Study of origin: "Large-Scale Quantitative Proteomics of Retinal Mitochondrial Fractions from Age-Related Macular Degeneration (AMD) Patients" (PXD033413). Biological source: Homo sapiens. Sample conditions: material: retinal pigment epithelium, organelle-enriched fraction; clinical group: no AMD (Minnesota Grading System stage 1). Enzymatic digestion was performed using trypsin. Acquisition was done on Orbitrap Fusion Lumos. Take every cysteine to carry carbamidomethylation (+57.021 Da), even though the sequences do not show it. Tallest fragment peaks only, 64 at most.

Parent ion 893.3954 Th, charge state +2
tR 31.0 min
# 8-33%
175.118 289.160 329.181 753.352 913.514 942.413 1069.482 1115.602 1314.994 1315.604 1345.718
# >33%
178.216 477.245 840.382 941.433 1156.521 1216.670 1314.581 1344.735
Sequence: LGGDEGTSQTSFETSNR (confidence 99%)
Formula: C71H112N22O32 | Theoretical neutral mass: 1784.7813 Da | Backbone bonds with an ion: 9 of 16 | From protein: UBX domain-containing protein 8 (UBXN8, O00124) | Protein positions: 134-150 | Residues the ladder does not order: L1-E5, G6-T7, F12-E13, T14-S15
Matched peaks: {"y1": 175.118, "y2": 289.160, "y4": 477.245, "y6": 753.352, "y7": 840.382, "y8": 941.433, "y9": 1069.482, "y10": 1156.521, "y12": 1314.581}